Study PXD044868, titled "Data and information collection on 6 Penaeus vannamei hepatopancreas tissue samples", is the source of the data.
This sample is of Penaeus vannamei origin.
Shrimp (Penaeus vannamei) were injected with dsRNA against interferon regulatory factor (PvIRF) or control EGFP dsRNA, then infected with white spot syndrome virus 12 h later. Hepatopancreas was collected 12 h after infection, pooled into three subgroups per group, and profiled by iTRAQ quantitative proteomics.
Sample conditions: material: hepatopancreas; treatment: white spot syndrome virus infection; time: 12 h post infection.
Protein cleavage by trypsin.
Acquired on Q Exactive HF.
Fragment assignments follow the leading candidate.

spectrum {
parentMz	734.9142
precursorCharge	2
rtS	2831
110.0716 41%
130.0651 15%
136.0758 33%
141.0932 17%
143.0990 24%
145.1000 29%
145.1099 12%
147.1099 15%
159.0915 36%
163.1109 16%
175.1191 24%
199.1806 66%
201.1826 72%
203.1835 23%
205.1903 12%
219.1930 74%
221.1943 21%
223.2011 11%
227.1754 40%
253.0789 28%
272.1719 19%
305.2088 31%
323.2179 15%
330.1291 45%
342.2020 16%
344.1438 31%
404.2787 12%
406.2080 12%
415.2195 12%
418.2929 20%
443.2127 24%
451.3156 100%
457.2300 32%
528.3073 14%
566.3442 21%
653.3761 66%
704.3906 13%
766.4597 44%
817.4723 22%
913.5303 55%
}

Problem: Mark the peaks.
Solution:
199.1806,a2
227.1754,b2
330.1291,internal-DDV
342.2020,b3
344.1438,internal-LDD
443.2127,internal-LDDV
451.3156,y1
457.2300,b4
566.3442,y2
653.3761,y3
766.4597,y4
913.5303,y5

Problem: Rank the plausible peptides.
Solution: LLDDVFLSDK[iTRAQ8plex] (prob. 0.99)

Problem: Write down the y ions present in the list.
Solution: y1, y2, y3, y4 and y5.